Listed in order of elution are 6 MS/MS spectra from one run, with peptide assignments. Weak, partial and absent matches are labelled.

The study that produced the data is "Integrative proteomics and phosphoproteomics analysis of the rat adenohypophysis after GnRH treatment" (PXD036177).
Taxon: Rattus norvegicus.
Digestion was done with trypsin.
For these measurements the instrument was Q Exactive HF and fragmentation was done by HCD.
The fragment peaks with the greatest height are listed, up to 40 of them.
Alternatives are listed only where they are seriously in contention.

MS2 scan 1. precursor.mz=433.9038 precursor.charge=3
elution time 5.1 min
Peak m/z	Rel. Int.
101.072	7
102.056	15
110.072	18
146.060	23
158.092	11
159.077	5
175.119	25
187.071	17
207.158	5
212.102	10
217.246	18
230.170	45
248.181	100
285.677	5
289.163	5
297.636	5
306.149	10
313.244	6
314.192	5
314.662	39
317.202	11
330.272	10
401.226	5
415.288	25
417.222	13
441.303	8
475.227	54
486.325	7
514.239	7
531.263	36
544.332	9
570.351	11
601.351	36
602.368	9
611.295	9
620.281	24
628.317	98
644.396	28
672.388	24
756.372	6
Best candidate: K[+229.1629]GEGAPNQNR, probability 98%
Peaks accounted for: 101.072 is imm. Q | 102.056 is imm. E | 158.092 is y1-NH3 | 159.077 is int GE-CO | 175.119 is y1 | 187.071 is int GE | 212.102 is int PN | 230.170 is tag ion | 289.163 is y2 | 306.149 is y5-NH3++ | 314.662 is y5++ | 330.272 is a1 | 415.288 is b2 | 417.222 is y3 | 514.239 is y4-NH3 | 531.263 is y4 | 544.332 is b3 | 601.351 is b4 | 611.295 is y5-NH3 | 628.317 is y5 | 644.396 is a5 | 672.388 is b5 | 756.372 is y7

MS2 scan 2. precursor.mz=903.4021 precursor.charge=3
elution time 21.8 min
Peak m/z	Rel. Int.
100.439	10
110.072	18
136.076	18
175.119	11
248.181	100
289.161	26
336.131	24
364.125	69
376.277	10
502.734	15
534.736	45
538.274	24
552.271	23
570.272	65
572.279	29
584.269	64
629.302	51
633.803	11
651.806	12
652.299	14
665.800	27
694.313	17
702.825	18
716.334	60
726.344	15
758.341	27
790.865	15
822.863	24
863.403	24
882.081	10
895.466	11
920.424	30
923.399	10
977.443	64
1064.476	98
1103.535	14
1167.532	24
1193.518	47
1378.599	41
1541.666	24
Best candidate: [+229.1629]-Q[-17.0265]DHPSSM[+15.9949]GVYGQESGGFSGPGENR, probability 55%; else [+229.1629]-Q[-17.0265]DHP[+15.9949]SSMGVYGQESGGFSGPGENR, probability 10%
Too few site-determining ions to place the modification firmly.
Peaks accounted for (best match): 110.072 is imm. H | 136.076 is imm. Y | 175.119 is y1 | 289.161 is y2 | 534.736 is b8++ | 572.279 is y5 | 584.269 is b9++ | 629.302 is y6 | 665.800 is b10++ | 694.313 is b11++ | 716.334 is y7 | 758.341 is b12++ | 822.863 is b13++ | 863.403 is y8 | 920.424 is y9 | 923.399 is b16++ | 977.443 is y10 | 1064.476 is y11 | 1103.535 is b9-CH4SO | 1167.532 is b9 | 1193.518 is y12 | 1378.599 is y14 | 1541.666 is y15

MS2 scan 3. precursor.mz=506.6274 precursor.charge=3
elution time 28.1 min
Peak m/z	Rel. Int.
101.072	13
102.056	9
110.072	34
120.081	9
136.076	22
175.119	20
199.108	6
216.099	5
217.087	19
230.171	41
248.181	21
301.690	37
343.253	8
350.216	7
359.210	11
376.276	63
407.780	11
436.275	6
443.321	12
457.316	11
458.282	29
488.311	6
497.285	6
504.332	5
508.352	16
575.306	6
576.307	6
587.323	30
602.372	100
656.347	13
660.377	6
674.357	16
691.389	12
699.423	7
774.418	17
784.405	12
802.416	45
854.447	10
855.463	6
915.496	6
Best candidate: [+229.1629]-EVESQLPEK[+229.1629] picked at isotope +1, probability 99%
Peaks accounted for: 101.072 is imm. Q | 102.056 is imm. E | 216.099 is int SQ | 230.171 is tag ion | 301.690 is y3++ | 359.210 is b1 | 376.276 is y1 | 458.282 is b2 | 587.323 is b3 | 602.372 is y3 | 656.347 is b4-H2O | 674.357 is b4 | 774.418 is a5 | 784.405 is b5-H2O | 802.416 is b5 | 915.496 is b6

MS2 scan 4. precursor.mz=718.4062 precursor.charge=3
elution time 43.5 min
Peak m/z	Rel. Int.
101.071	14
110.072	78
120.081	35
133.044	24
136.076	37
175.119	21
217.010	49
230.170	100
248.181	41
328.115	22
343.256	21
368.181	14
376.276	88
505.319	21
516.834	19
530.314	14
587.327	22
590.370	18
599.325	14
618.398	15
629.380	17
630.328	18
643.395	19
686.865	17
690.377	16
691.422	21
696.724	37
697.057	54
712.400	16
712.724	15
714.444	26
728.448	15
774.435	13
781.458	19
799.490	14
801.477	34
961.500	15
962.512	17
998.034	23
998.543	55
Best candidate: [+229.1629]-TEVNTNHVLIYIEK[+229.1629] plus a sodium ion in place of a proton (+21.982 Da), site not determined, probability 35%
Peaks accounted for: 110.072 is imm. H | 136.076 is imm. Y | 230.170 is tag ion | 376.276 is y1 | 505.319 is y2 | 618.398 is y3 | 630.328 is b9++ | 686.865 is b10++ | 712.400 is precursor-H2O+++ | 712.724 is precursor-NH3+++ | 781.458 is y4

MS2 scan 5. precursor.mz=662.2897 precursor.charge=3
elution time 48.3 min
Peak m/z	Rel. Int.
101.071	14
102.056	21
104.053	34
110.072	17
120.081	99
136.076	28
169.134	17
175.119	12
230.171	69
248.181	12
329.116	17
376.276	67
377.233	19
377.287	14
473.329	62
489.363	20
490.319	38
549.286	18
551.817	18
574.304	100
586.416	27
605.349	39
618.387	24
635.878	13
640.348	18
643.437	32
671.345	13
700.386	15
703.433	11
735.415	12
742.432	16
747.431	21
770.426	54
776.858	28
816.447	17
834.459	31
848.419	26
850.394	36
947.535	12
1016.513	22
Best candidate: [+229.1629]-NTEPVMDSDGSFFM[+15.9949]Y, probability 50%
Peaks accounted for: 102.056 is imm. E | 104.053 is imm. M | 120.081 is imm. F | 136.076 is imm. Y | 230.171 is tag ion | 329.116 is y2 | 574.304 is b3 | 671.345 is b4 | 742.432 is a5 | 770.426 is b5

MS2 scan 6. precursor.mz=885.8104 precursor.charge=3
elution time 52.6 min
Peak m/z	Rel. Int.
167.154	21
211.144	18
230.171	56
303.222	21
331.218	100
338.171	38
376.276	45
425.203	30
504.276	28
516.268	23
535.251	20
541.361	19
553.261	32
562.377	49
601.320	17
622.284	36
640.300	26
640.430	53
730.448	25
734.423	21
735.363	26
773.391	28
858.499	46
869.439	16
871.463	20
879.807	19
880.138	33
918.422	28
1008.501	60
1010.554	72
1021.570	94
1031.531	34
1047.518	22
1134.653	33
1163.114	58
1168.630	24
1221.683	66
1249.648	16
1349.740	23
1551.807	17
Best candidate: [+229.1629]-TPLVPGFEC[+57.0215]SGIVEALGDSVK[+229.1629] with a sodium ion in place of a proton (+21.982 Da) (unlocalised), probability 40%
Peaks accounted for: 230.171 is tag ion | 303.222 is a1 | 331.218 is b1 | 376.276 is y1 | 541.361 is b3 | 562.377 is y3 | 640.430 is b4 | 734.423 is y5 | 879.807 is precursor-H2O+++ | 880.138 is precursor-NH3+++ | 1008.501 is y17++ | 1163.114 is y20++ | 1168.630 is y9